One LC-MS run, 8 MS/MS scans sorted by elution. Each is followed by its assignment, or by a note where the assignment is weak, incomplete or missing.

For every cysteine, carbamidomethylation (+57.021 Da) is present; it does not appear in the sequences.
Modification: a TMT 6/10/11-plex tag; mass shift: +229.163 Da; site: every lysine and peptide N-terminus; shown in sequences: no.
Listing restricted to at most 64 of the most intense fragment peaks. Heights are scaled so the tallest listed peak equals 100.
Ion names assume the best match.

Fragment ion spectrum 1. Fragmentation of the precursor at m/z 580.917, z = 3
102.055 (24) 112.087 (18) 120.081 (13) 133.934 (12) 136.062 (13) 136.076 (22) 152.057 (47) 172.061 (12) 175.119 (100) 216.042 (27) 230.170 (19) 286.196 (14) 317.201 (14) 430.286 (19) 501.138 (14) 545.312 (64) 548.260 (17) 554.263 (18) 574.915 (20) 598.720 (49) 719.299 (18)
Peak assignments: -
Interpretation: not identified

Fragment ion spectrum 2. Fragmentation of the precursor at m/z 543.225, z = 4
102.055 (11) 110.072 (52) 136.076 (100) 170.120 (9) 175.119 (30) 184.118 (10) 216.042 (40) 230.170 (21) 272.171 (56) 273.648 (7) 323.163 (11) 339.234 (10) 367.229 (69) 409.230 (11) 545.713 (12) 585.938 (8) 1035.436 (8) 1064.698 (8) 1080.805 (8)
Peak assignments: -
Interpretation: no peptide assigned

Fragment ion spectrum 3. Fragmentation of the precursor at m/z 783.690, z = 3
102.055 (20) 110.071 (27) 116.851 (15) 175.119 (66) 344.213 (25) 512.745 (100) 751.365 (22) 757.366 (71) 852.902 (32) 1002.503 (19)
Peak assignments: -
Interpretation: unidentified

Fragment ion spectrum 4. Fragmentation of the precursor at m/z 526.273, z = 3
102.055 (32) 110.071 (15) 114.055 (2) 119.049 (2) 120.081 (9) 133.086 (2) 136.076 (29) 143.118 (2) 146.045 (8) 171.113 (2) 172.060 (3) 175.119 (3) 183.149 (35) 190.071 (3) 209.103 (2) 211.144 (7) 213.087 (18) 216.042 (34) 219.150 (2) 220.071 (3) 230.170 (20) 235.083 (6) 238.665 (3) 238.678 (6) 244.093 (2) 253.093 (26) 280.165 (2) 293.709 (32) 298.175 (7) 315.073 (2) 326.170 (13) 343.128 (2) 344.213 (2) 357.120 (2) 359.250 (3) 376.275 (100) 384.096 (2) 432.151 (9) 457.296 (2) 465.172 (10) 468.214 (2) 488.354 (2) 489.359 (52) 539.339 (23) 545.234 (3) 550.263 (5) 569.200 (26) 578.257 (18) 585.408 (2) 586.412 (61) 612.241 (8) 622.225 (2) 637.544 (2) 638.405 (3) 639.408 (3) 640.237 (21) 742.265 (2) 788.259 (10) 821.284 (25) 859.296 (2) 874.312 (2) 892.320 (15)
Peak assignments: -
Interpretation: unidentified

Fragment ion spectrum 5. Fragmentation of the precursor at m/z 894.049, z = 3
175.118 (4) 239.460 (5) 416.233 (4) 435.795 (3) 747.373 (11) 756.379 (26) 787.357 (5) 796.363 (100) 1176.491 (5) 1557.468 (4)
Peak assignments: -
Interpretation: no confident match

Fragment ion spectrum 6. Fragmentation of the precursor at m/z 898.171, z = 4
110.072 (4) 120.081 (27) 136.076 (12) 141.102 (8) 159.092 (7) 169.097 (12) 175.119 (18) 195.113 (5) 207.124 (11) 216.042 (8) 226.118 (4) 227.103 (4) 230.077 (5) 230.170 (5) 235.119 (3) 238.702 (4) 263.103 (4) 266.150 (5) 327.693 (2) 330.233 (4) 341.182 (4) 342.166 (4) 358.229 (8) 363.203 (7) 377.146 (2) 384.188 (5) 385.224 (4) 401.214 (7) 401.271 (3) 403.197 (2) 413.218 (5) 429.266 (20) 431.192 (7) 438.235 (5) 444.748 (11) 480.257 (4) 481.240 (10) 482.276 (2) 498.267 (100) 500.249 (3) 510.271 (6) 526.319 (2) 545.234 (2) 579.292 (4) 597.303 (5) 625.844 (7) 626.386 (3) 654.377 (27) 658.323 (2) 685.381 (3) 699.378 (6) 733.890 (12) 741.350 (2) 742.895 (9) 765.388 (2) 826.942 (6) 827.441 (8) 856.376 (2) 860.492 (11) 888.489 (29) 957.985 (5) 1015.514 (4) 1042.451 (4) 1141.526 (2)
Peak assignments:
175.12: y1+
401.21: y3+
498.27: y4+
741.35: y6+
856.38: y7+
384.19: y3-NH3+
480.26: y4-H2O+
481.24: y4-NH3+
545.23: y9-H2O++
110.07: H immonium
136.08: Y immonium
230.17: tag ion
Interpretation: ESGNALDYQEEAGRPLRETHHNDQDPEPR
Match confidence: about even

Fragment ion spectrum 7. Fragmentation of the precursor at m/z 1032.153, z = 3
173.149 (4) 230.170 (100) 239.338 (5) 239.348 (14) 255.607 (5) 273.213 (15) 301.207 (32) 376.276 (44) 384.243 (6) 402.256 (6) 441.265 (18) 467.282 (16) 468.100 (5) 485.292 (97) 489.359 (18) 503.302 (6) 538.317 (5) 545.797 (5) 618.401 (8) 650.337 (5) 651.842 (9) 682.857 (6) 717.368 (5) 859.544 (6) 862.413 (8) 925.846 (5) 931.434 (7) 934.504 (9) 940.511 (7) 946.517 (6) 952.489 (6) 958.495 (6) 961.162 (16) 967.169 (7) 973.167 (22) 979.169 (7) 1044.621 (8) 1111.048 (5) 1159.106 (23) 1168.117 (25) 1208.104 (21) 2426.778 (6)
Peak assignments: -
Interpretation: none found

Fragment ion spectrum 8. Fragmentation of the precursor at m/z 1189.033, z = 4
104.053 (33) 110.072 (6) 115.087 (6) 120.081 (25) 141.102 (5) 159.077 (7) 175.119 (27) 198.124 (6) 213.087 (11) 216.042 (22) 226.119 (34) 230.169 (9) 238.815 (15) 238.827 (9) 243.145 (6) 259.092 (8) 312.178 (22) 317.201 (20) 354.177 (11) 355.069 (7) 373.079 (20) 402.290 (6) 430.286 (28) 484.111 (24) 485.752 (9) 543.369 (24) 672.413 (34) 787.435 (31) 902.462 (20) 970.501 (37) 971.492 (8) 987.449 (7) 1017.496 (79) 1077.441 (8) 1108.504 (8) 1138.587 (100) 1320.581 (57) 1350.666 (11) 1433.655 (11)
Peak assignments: -
Interpretation: no reliable match

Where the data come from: The analysed material came from Homo sapiens. Sample details: material: epithelial cells; health: HER2-positive breast cancer; extract: phosphotyrosine immunoprecipitation and IMAC phosphopeptide enrichment. The digestion used trypsin. Spectra from Q Exactive, fragmentation method HCD.